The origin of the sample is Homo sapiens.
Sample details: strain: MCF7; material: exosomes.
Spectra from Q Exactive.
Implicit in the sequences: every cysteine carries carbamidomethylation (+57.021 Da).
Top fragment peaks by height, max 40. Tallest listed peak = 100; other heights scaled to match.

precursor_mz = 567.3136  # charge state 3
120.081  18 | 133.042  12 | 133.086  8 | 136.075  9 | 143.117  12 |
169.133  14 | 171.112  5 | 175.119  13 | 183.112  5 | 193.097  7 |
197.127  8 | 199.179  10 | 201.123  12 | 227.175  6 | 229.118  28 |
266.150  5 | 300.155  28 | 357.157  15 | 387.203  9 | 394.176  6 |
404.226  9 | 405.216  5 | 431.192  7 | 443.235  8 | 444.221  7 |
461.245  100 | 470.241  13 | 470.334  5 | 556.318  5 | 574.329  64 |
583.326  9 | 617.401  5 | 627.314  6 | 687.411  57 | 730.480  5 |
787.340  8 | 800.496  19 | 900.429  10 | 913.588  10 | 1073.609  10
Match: LDAMPVCLLLLGTQR (very high)
PTMs: only the fixed ones
Formula: C74H130N20O21S2
Calculated monoisotopic mass: 1698.9161 Da
Explained intensity: 87%
Cleavages seen: 11 of 14
From protein: Vacuolar fusion protein MON1 homolog B (MON1B, Q7L1V2)
Position in protein: 343-357
Precursor neutral mass: 1698.919 Da
What each peak is: {"175.119": "y1", "404.226": "y3", "461.245": "y4", "574.329": "y5", "687.411": "y6", "800.496": "y7", "913.588": "y8", "1073.609": "y9", "229.118": "b2", "300.155": "b3", "431.192": "b4", "627.314": "b6", "787.340": "b7", "900.429": "b8", "443.235": "y4-18", "444.221": "y4-17", "556.318": "y5-18", "201.123": "a2", "143.117": "internal-LG-28", "169.133": "internal-PV-28", "171.112": "internal-LG", "197.127": "internal-PV", "199.179": "internal-LL-28", "227.175": "internal-LL", "357.157": "internal-PVC", "387.203": "internal-CLL", "470.241": "internal-PVCL", "583.326": "internal-PVCLL", "133.042": "imm. C(cam)"}